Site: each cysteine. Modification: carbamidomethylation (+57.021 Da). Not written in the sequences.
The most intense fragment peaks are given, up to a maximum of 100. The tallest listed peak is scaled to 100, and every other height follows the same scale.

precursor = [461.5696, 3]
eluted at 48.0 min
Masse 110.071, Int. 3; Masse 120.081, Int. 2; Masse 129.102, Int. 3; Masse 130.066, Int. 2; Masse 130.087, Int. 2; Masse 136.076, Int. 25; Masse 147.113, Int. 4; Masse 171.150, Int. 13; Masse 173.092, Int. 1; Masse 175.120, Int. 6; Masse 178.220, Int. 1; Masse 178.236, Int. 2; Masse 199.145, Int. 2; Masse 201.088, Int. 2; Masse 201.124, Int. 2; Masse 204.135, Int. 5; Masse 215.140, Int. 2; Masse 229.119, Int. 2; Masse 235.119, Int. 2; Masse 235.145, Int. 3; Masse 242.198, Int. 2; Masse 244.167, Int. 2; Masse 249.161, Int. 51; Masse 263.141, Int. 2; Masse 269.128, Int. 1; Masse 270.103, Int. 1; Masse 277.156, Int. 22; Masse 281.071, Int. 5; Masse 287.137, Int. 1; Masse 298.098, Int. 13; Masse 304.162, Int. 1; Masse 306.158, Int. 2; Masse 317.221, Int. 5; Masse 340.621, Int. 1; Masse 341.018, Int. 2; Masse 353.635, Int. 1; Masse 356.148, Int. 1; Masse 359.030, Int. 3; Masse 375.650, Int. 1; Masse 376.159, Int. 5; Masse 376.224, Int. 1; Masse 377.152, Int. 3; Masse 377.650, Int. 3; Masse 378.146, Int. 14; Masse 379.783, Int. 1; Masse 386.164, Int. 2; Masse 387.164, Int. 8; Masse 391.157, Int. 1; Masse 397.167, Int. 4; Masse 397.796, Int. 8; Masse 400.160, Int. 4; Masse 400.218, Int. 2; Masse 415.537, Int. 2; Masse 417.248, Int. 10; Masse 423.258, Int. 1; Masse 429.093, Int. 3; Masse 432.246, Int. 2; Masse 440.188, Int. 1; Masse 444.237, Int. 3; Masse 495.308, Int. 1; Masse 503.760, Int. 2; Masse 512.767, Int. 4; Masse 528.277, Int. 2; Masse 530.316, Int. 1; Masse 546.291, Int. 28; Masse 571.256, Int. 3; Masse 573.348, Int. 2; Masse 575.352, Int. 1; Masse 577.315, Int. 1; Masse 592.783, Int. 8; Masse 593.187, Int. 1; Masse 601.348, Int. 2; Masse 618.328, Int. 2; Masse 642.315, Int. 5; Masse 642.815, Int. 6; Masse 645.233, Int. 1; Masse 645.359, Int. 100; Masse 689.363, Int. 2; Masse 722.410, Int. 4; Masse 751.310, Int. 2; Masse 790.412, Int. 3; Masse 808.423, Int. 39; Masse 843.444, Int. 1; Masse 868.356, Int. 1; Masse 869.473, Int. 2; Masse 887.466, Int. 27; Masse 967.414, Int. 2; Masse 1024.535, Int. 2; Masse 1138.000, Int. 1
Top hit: VVCHPTAWDLGK
Match confidence: 99%
Could also be: nothing close
PTMs: only the fixed ones
Elemental formula: C62H95N17O17S
Labelled peaks: 110.071 -> imm H, 129.102 -> y1-H2O, 130.087 -> y1-NH3, 147.113 -> y1, 171.150 -> a2, 199.145 -> b2, 204.135 -> y2, 317.221 -> y3, 432.246 -> y4, 444.237 -> y8²⁺, 503.760 -> y9-H2O²⁺, 512.767 -> y9²⁺, 592.783 -> y10²⁺, 618.328 -> y5, 642.315 -> y11²⁺, 642.815 -> y11²⁺ isotope, 689.363 -> y6, 790.412 -> y7, 887.466 -> y8, 1024.535 -> y9

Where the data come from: Digestion protease: trypsin. Mass spectrometer: Orbitrap Fusion Lumos. Fragmentation method: HCD.